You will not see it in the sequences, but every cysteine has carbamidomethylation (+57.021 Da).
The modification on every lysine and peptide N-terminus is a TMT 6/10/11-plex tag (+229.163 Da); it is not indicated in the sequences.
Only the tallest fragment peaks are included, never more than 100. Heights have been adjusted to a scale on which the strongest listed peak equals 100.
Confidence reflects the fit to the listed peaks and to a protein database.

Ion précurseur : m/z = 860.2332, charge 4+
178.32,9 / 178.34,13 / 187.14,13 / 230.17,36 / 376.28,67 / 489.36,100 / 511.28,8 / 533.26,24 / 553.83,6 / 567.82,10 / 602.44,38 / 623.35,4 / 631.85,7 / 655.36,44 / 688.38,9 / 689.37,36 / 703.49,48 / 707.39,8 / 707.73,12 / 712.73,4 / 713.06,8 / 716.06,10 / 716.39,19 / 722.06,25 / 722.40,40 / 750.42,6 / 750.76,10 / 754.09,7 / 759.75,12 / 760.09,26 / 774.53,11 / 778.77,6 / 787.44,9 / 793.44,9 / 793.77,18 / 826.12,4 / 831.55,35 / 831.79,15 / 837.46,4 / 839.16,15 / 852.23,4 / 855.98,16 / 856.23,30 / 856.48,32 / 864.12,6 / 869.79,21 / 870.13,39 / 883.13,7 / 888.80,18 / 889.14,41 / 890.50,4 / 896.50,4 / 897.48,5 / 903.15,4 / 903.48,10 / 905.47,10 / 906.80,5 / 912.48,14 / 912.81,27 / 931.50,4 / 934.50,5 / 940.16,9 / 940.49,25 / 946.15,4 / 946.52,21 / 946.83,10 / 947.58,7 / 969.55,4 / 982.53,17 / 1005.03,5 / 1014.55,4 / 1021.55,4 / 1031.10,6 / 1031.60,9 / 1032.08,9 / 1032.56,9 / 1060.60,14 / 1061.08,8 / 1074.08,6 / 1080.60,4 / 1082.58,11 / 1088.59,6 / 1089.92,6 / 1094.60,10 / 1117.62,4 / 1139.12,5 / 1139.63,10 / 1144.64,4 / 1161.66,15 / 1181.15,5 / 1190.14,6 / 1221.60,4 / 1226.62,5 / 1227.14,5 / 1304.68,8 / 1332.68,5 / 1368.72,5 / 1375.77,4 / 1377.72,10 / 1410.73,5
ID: GMDKMIQDGKGDVTITNDGATILK
ID confidence: 0.99
Lower-ranked matches: n/a
Elemental formula: C137[13C]16H261N33[15N]4O46S2
Mass error: -1.3 ppm
Matched intensity: 70%
Backbone bonds with an ion: 17 of 23
Taxon: Homo sapiens
Precursor neutral mass: 3436.904 Da
Residues the ladder does not order: G1-D3, K4-M5, G9-K10, G11-D12, N17-D18
Identified fragments:
- 230.17: cleaved tag
- 376.28: y1
- 489.36: y2
- 511.28: b5++
- 533.26: b3
- 567.82: b6++
- 602.44: y3
- 631.85: b7++
- 655.36: b12+++
- 688.38: b13+++
- 689.37: b8++
- 703.49: y4
- 722.06: b14+++
- 722.40: b14+++ isotope
- 759.75: b15+++
- 760.09: b15+++ isotope
- 774.53: y5
- 793.44: b16+++
- 793.77: b16+++ isotope
- 831.55: y6
- 855.98: parent-NH3++++
- 856.23: parent-NH3++++ isotope
- 856.48: parent-NH3++++ 2nd isotope
- 869.79: b18+++
- 870.13: b18+++ isotope
- 888.80: b19+++
- 889.14: b19+++ isotope
- 896.50: b10++
- 912.48: b20+++
- 912.81: b20+++ isotope
- 946.15: b21+++
- 982.53: b12++
- 1021.55: b5
- 1031.10: y16++
- 1031.60: y16++ isotope
- 1032.08: b13++
- 1060.60: y8
- 1074.08: b14-NH3++
- 1082.58: b14++
- 1117.62: b6-NH3
- 1139.12: b15++
- 1139.63: b15++ isotope
- 1144.64: y9-NH3
- 1161.66: y9
- 1181.15: b16-NH3++
- 1377.72: b8

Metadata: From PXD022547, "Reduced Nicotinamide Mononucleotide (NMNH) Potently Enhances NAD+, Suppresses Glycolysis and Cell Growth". Material from Homo sapiens was analysed. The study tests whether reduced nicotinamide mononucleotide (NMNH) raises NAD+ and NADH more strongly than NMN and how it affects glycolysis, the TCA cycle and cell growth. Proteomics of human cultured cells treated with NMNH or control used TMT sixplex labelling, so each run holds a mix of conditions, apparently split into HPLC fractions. Sample conditions: material: cultured cells. The peptides result from digestion with trypsin. Fragmentation was carried out by HCD, with Orbitrap Fusion Lumos as the instrument.